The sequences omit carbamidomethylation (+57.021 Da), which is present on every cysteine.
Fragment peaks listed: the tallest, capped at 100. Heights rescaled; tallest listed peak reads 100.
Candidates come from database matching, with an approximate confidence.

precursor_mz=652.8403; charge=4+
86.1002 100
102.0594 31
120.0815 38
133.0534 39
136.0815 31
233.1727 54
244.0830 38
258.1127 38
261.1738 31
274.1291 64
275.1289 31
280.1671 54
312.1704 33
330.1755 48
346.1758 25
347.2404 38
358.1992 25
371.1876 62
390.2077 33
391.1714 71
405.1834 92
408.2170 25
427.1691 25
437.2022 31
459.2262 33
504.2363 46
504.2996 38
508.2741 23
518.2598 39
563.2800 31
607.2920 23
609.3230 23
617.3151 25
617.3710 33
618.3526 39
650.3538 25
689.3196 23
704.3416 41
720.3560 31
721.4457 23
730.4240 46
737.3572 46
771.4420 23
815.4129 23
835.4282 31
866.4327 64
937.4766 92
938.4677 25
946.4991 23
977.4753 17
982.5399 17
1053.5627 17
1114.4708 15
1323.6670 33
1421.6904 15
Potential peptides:
1. IFEQVLSELEPLCLAEQDFISK, 0.90
Theoretical neutral mass: 2607.3142 Da | Mass error: +6.8 ppm | Protein: Exocyst complex component 1 (EXOC1, Q9NV70)
Matched peaks: 609.3230 is y5 | 866.4327 is y7 | 937.4766 is y8 | 1323.6670 is y11 | 390.2077 is b3 | 518.2598 is b4 | 730.4240 is b6 | 946.4991 is b8 | 720.3560 is y6-NH3 | 405.1834 is internal-FEQ | 86.1002 is Imm-L/I | 120.0815 is Imm-F

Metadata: Origin (species): Homo sapiens. The sample: strain: 585A1 induced pluripotent stem cell line; material: cells. Digestion: trypsin. Spectrometer: TripleTOF 5600.